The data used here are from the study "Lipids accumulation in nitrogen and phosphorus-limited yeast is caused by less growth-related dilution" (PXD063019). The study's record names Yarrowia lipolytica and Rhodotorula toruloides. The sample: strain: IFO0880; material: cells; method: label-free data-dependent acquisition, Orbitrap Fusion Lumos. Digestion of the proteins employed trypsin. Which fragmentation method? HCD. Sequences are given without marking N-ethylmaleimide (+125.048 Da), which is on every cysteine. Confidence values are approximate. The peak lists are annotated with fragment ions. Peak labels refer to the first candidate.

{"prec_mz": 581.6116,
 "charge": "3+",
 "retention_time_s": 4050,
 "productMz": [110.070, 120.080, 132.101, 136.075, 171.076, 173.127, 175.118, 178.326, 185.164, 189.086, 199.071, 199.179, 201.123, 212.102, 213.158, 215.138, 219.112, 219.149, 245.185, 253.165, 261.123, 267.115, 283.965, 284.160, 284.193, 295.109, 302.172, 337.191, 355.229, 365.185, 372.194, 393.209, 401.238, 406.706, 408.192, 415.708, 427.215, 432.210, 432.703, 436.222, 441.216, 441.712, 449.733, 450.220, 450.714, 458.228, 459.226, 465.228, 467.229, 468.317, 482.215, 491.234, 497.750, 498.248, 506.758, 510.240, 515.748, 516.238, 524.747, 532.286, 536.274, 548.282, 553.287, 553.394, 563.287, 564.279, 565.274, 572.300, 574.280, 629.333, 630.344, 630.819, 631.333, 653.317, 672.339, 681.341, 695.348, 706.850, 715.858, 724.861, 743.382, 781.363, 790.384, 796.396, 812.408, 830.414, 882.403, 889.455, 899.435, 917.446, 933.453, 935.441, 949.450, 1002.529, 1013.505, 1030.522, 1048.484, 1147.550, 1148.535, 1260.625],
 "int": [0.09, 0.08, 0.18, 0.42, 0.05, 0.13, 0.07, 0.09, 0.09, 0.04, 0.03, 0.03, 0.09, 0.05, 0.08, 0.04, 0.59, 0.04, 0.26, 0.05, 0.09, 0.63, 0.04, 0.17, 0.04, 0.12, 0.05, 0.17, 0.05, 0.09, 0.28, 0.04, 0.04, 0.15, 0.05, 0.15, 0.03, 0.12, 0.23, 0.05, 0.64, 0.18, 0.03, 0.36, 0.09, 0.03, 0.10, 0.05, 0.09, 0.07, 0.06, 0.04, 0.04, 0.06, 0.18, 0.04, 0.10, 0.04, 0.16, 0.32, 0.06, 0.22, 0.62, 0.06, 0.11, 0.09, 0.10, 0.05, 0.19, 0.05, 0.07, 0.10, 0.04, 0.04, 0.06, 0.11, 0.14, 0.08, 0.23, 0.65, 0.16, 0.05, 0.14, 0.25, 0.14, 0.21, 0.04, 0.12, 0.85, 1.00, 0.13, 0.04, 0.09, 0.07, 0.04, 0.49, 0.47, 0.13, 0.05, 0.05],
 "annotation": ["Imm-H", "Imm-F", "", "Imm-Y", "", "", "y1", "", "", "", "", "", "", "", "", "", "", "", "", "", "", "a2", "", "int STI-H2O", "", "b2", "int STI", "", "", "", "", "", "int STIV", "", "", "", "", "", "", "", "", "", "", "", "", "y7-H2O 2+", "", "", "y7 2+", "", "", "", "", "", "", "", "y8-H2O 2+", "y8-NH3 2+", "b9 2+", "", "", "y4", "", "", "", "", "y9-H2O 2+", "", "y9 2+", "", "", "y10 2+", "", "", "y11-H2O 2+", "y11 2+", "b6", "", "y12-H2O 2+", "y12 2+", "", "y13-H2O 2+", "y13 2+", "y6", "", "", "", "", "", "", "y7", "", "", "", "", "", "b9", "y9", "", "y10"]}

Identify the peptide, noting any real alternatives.
YMSTIVDHTFPFER (almost certain, 99%)

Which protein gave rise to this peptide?
FGENESH: predicted gene_16.167 protein (FGENESH: predicted gene_16.167, A0A0K3CS11, Rhodotorula toruloides), residues 1266 to 1279; the same sequence is also encoded elsewhere (other genes: 4).

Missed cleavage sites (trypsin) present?
Missed sites: 0.

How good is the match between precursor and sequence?
From the calculated m/z, 581.6117, an error of -0.2 ppm follows.